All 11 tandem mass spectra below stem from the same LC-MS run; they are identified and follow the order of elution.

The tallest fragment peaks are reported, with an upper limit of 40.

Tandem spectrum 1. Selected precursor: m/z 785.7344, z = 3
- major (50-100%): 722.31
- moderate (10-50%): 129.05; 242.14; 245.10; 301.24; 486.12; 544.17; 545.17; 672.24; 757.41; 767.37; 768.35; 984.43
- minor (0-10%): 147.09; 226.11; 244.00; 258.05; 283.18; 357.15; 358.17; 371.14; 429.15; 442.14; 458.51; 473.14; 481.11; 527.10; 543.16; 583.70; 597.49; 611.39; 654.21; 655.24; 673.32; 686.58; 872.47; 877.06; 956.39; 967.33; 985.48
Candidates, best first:
  AGMLAEIWVDAVADRCALPPEK [0.90]
Explained peaks:
  722.31 b14^2
  757.41 y7
  129.05 b2
  242.14 b3-H2O
  583.70 y5
  686.58 b7
  147.09 y1
  872.47 b8

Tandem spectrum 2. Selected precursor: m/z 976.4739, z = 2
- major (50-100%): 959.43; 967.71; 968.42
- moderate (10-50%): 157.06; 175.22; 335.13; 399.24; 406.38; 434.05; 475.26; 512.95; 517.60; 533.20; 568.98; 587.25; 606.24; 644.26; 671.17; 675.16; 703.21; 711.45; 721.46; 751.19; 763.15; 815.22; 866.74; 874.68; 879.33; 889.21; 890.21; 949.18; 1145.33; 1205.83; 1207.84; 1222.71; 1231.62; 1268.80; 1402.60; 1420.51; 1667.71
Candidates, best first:
  YGNVVHLYERDCSIQR [0.90]
Explained peaks:
  967.71 parent-H2O^2
  968.42 parent-NH3^2
  606.24 y5
  434.05 b4
  1231.62 b10
  533.20 b5
  406.38 a4
  721.46 y6
  703.21 y6-H2O
  1402.60 y11-NH3
  866.74 y14^2
  175.22 y1
  335.13 b3
  157.06 y1-H2O
  399.24 y3-NH3

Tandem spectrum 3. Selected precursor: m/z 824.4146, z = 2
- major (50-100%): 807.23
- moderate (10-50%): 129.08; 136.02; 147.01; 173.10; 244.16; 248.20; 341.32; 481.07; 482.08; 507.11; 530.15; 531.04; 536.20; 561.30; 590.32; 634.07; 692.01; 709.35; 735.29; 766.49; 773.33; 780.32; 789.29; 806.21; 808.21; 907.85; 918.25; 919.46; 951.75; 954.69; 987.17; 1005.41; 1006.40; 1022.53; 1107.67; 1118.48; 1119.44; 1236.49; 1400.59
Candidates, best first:
  SLEEALSEAQRADTK [0.99]
Explained peaks:
  129.08 y1-H2O
  1005.41 y9
  789.29 y7
  1400.59 b13
  147.01 y1
  530.15 b5
  1006.40 y9 M+1
  248.20 y2
  173.10 a2
  918.25 y8
  590.32 y5
  1118.48 y10

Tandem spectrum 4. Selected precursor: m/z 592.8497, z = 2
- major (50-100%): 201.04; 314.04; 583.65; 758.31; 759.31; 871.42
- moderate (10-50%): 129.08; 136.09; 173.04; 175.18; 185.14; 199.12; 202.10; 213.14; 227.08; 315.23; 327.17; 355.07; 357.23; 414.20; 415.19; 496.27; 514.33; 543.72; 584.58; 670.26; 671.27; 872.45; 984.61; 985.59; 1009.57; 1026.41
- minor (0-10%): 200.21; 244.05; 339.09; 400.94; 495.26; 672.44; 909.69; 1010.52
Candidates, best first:
  AELISSAVGPLK [0.99]
Explained peaks:
  758.31 y8
  201.04 b2
  583.65 parent-H2O^2
  314.04 b3
  759.31 y8 M+1
  871.42 y9
  129.08 y1-H2O
  173.04 a2
  414.20 y4
  671.27 y7
  514.33 b5
  984.61 y10
  357.23 y3
  415.19 y4 M+1
  496.27 b5-H2O or y5-NH3
  495.26 y5-H2O
  339.09 y3-H2O

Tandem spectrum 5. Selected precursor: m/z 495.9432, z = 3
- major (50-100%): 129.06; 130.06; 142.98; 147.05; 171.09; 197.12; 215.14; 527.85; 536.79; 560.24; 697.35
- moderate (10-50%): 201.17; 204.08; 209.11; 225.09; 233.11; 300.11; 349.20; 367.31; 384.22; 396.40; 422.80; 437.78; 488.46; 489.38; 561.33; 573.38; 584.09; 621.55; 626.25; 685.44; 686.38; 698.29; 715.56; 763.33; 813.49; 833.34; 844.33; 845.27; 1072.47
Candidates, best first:
  ELGLEVFHAGTALK picked at isotope +1 [0.90]
Explained peaks:
  129.06 y1-H2O
  215.14 a2
  560.24 y6
  147.05 y1
  536.79 y10^2
  697.35 y7
  844.33 y8
  422.80 y8^2
  349.20 y7^2
  621.55 y12^2
  300.11 b3
  225.09 b2-H2O
  561.33 y6 M+1
  698.29 y7 M+1
  845.27 y8 M+1
  489.38 y5
  233.11 y7^3
  1072.47 y10

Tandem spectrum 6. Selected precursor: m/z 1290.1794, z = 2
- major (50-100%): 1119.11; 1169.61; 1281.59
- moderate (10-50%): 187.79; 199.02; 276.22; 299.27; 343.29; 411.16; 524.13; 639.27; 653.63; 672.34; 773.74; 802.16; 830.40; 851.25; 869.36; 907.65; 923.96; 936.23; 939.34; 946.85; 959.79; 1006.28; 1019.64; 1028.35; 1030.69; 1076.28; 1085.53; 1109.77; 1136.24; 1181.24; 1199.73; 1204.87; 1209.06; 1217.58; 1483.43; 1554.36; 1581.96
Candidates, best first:
  LKTPEYPNGREIIVICNDITYK [0.90]
Explained peaks:
  1119.11 y19^2
  1169.61 y20^2
  411.16 y3
  1028.35 b18^2
  1006.28 y17^2
  524.13 y4
  1181.24 y10
  343.29 b3
  639.27 y5

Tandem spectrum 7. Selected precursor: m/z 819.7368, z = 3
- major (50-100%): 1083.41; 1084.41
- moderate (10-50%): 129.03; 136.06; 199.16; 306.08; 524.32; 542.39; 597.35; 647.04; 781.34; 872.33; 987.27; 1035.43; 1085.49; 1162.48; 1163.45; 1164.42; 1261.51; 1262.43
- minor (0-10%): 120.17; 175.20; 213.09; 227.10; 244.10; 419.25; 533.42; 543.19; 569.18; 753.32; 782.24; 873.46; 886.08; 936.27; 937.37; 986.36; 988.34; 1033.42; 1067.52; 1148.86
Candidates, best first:
  IIDKEGDDFEVIPNSNFYVSR [0.99]
Explained peaks:
  1083.41 y9
  1084.41 y9 M+1
  542.39 y9^2
  1162.48 b10
  1163.45 b10 M+1
  872.33 y7
  199.16 a2
  1261.51 b11
  524.32 y4
  136.06 immonium Y
  244.10 y2-H2O
  1033.42 b9
  753.32 b7-H2O
  873.46 y7 M+1
  120.17 immonium F
  175.20 y1
  986.36 y8
  227.10 b2

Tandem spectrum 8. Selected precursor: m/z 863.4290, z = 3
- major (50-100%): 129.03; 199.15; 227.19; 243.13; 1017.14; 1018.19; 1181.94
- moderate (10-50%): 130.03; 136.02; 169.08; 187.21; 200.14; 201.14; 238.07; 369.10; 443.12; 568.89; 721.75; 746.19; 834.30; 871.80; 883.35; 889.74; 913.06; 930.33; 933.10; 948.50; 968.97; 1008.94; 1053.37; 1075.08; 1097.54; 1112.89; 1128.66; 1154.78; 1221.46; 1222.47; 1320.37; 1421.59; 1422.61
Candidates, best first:
  IIEEAPASIATATVFEHMEQCAVK [0.90]
Explained peaks:
  1017.14 y19^2
  199.15 a2
  129.03 y1-H2O
  227.19 b2
  1181.94 y22^2
  1421.59 y12
  889.74 y16^2
  933.10 y17^2
  1221.46 y10
  1422.61 y12 M+1
  1320.37 y11

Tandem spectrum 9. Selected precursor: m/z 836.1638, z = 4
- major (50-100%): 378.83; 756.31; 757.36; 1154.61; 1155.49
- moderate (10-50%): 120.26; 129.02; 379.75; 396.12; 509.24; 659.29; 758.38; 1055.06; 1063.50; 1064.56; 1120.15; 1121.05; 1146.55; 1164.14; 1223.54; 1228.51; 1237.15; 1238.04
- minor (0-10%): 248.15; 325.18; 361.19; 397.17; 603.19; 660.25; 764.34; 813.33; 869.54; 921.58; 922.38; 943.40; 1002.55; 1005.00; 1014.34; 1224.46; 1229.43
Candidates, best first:
  SGNFNKDEDSETFSFHPSVISFLPGGLAITK [0.90]
Explained peaks:
  756.31 y8
  378.83 y8^2
  1154.61 b21-H2O^2
  757.36 y8 M+1
  1228.51 b22-NH3^2 or b22-H2O^2
  1063.50 b19^2
  1223.54 b11
  659.29 y7
  1120.15 b20^2
  1237.15 b22^2
  129.02 y1-H2O
  1005.00 b18-H2O^2
  1014.34 b18^2
  660.25 y7 M+1
  1224.46 b11 M+1
  869.54 y9
  248.15 y2
  921.58 b16^2
  361.19 y3

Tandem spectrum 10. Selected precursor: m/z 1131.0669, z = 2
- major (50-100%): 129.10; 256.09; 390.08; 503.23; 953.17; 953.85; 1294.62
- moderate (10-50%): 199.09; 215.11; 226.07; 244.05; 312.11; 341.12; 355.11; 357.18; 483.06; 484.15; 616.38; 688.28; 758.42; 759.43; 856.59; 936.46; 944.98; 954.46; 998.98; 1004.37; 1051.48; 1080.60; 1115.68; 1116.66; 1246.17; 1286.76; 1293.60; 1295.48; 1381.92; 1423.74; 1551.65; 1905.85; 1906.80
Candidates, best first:
  AALTPQEQEGWEYAALIGWK [0.90]
Explained peaks:
  953.17 y16^2
  256.09 b3
  390.08 y3
  129.10 y1-H2O
  503.23 y4
  1293.60 y11
  357.18 b4
  758.42 y7
  616.38 y5
  1051.48 y18-H2O^2 or y18-NH3^2

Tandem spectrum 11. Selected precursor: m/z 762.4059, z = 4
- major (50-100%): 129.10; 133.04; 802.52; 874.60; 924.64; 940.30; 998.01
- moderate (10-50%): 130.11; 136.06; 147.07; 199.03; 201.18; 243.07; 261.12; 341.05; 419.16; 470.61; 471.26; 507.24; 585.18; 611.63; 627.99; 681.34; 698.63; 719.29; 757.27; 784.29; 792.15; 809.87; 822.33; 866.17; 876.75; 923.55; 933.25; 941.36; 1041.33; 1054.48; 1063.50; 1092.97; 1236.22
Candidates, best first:
  AHQFTIGNALFVEQTVNILKGFEENVK [0.90]
Explained peaks:
  940.30 b9
  874.60 y15^2
  998.01 y17^2
  129.10 y1-H2O
  822.33 y7
  941.36 b9 M+1
  470.61 b9^2
  147.07 y1
  1054.48 y18^2
  809.87 y14^2
  1063.50 y9
  585.18 b5

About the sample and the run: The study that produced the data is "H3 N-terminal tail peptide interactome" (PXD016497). Species: Xenopus laevis. Sample details: material: egg extract; extract: biotinylated H3.3 N-terminal tail peptide pull-down, streptavidin beads. Proteins were subjected to digestion with trypsin. Peptides were fragmented with HCD and the spectra were recorded on Orbitrap Fusion. The fragment scans are low resolution (about ±0.5 m/z).